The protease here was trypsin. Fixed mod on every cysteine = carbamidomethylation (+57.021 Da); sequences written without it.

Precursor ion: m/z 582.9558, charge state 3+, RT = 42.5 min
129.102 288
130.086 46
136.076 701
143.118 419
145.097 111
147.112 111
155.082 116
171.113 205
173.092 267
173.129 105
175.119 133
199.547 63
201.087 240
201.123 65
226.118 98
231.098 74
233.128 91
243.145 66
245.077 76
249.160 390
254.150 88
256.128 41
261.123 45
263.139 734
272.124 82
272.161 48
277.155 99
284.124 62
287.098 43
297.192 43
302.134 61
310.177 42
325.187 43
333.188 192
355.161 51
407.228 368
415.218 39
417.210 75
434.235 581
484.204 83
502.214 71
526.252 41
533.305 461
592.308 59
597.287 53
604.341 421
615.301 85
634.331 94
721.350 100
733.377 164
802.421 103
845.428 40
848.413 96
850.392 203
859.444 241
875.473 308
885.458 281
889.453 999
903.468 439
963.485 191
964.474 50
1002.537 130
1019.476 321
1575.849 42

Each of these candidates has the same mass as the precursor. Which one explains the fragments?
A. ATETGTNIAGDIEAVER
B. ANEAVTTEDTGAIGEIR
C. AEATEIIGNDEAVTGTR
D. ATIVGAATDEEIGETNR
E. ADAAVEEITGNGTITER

C (AEATEIIGNDEAVTGTR). Matches among the b and y ions: 3 for A, 1 for B, 12 for C, 2 for D and 2 for E.

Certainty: 99%
Interpreted peaks: 173.09 = a2; 175.12 = y1; 201.09 = b2; 254.15 = int(AVT-H2O); 272.12 = b3; 272.16 = int(AVT); 284.12 = int(EAT-H2O); 287.10 = int(GND); 302.13 = int(EAT); 333.19 = y3; 355.16 = b4-H2O; 415.22 = int(ATEI); 417.21 = y4-NH3; 434.24 = y4; 484.20 = b5-H2O; 502.21 = b5; 533.31 = y5; 597.29 = b6-H2O; 604.34 = y6; 615.30 = b6; 733.38 = y7; 848.41 = y8; 1019.48 = y10
Apparently also in the isolation window: YLSNRPATPF [z=2] - 263.14 = y2; 277.16 = b2; 634.33 = b5; 802.42 = b7; 889.45 = y8; 903.47 = b8; 1002.54 = y9